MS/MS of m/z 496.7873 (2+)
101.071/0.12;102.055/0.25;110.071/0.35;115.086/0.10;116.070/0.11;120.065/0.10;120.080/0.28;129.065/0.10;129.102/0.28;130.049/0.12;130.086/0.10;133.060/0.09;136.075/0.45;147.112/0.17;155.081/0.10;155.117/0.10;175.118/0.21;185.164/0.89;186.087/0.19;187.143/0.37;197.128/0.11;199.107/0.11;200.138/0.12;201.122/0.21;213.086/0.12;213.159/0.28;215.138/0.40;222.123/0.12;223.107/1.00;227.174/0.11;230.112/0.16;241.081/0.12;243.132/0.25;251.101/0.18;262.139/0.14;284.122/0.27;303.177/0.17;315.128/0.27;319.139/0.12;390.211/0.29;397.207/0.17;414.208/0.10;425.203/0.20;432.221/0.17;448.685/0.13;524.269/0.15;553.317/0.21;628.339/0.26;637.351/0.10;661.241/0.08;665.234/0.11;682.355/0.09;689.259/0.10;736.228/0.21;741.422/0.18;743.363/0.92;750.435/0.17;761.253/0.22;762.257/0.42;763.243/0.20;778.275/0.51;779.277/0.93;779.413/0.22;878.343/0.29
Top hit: LEILVYDK (prob. 90%)
Modified residues: none
Elemental formula: C47H77N9O14
Bonds covered: 6 of 7
Protein's organism: Blautia producta
Precursor neutral mass: 991.560 Da
Ion assignments: [(102.06, "immonium E"), (129.10, "y1-H2O"), (130.09, "y1-NH3"), (136.08, "immonium Y"), (147.11, "y1"), (215.14, "a2"), (243.13, "b2"), (262.14, "y2"), (425.20, "y3"), (524.27, "y4"), (637.35, "y5"), (750.44, "y6")]

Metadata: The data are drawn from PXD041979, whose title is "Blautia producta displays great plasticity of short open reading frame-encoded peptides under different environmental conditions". Source organism: Blautia producta ATCC 27340 = DSM 2950. Sample details: strain: DSM 2950; genome: CP039126; material: cells; time: exponential phase; medium: YCFA; extract: low-molecular-weight fraction, basic depletion (ACN/TEAB). Proteins were cut into peptides with trypsin. For these spectra the fragmentation method was HCD.